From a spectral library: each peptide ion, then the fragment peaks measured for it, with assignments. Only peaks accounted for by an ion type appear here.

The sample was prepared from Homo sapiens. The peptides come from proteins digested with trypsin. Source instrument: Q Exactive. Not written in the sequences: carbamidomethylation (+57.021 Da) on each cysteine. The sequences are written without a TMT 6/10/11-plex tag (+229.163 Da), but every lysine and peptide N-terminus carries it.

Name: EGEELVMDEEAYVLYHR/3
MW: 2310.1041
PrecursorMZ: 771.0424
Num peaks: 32
110.071 19 H immonium
136.076 37 Y immonium
158.092 11 y1-NH3
175.119 45 y1
230.169 33 whole tag
235.107 7 int AY
245.076 18 int DE
247.074 12 int MD
259.092 8 int EE
263.138 8 int YV
295.150 13 y2-NH3
301.128 9 int YH
312.177 11 y2
359.212 11 b1
374.118 7 int DEE
376.117 7 int MDE
475.241 12 y3
517.281 7 a3
545.275 27 b3
588.324 16 y4
646.321 22 a4
674.318 100 b4
687.393 11 y5
759.406 21 a5
787.402 80 b5
850.455 15 y6
858.478 5 a6
886.472 34 b6
921.493 13 y7
1050.533 6 y8
1132.541 6 b8
1179.583 7 y9
Probability correct: 99%